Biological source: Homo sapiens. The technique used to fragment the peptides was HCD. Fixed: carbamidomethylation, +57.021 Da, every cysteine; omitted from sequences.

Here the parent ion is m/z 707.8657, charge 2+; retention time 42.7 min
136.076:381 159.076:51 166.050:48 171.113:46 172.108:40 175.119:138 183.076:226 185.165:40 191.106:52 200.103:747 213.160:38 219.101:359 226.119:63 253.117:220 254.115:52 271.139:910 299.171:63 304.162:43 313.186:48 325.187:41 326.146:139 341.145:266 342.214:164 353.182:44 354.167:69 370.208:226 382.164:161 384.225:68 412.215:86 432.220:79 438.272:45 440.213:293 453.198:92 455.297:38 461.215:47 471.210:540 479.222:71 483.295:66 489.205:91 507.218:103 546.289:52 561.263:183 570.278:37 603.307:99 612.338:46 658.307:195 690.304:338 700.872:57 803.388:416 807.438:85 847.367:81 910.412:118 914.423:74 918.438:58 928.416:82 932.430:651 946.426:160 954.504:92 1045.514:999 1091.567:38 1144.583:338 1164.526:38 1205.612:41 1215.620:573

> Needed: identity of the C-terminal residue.
Arginine (R)

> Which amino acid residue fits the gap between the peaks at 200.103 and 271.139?
The residue mass of alanine (A) is 71.037, which matches the gap of 71.036.

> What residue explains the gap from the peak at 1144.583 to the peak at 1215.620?
It works out to 71.037, which fits alanine (A) (residue mass 71.037).

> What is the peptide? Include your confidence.
AQAVLELEEQER (secure)

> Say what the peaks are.
- 171.113: int(AV)
- 172.108: a2
- 175.119: y1
- 183.076: b2-NH3
- 185.165: int(VL-CO)
- 200.103: b2
- 213.160: int(VL)
- 254.115: b3-NH3
- 271.139: b3
- 299.171: int(QAV)
- 304.162: y2
- 342.214: a4
- 353.182: b4-NH3
- 370.208: b4
- 432.220: y3
- 455.297: a5
- 483.295: b5
- 561.263: y4
- 612.338: b6
- 690.304: y5
- 803.388: y6
- 914.423: y7-H2O
- 932.430: y7
- 1045.514: y8
- 1144.583: y9
- 1215.620: y10

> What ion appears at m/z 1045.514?
Peak m/z 1045.514 -> y8: the last 8 residues (LELEEQER), charge 1+.

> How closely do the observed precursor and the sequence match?
Compared with the calculated m/z (707.8623), the error amounts to +4.9 ppm.